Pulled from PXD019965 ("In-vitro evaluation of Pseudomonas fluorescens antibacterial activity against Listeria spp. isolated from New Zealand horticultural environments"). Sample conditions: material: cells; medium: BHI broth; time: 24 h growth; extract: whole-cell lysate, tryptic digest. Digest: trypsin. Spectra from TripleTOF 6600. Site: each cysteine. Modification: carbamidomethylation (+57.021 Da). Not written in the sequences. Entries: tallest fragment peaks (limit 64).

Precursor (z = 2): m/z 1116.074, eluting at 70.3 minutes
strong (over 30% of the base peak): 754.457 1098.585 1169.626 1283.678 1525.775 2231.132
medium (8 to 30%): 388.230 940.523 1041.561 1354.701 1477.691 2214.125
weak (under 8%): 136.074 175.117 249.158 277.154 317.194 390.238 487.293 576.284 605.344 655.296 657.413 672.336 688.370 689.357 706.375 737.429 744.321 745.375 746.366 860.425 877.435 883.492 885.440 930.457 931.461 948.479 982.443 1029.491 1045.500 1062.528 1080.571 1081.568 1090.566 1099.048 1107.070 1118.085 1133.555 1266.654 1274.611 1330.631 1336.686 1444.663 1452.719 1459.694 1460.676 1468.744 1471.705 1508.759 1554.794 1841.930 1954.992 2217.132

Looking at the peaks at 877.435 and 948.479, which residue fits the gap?
A gap of 71.044 fits alanine (A), residue mass 71.037.

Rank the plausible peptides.
YLLTNTGNANAGTGEPGLVAAAR
Reliability: 0.99
Other candidates: none in contention

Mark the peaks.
[(136.07, "imm. Y"), (175.12, "y1"), (249.16, "a2"), (277.15, "b2"), (317.19, "y3"), (388.23, "y4"), (390.24, "b3"), (487.29, "y5"), (657.41, "y7"), (688.37, "b6-H2O"), (689.36, "b6-NH3"), (706.38, "b6"), (737.43, "y8-NH3"), (745.38, "b7-H2O"), (746.37, "b7-NH3"), (754.46, "y8"), (860.43, "b8-NH3"), (877.44, "b8"), (883.49, "y9"), (930.46, "b9-H2O"), (931.46, "b9-NH3"), (940.52, "y10"), (948.48, "b9"), (1041.56, "y11"), (1045.50, "b10-NH3"), (1062.53, "b10"), (1080.57, "y12-H2O"), (1081.57, "y12-NH3"), (1098.59, "y12"), (1107.07, "parent-H2O 2+"), (1133.56, "b11"), (1169.63, "y13"), (1266.65, "y14-NH3"), (1274.61, "b13-NH3"), (1283.68, "y14"), (1330.63, "b14-H2O"), (1336.69, "y15-H2O"), (1354.70, "y15"), (1459.69, "b15-H2O"), (1460.68, "b15-NH3"), (1468.74, "y16"), (1477.69, "b15"), (1508.76, "y17-NH3"), (1525.78, "y17"), (1841.93, "y20"), (1954.99, "y21"), (2231.13, "parent")]

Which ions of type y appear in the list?
y1, y3, y4, y5, y7, y8, y9, y10, y11, y12, y13, y14, y15, y16, y17, y20 and y21.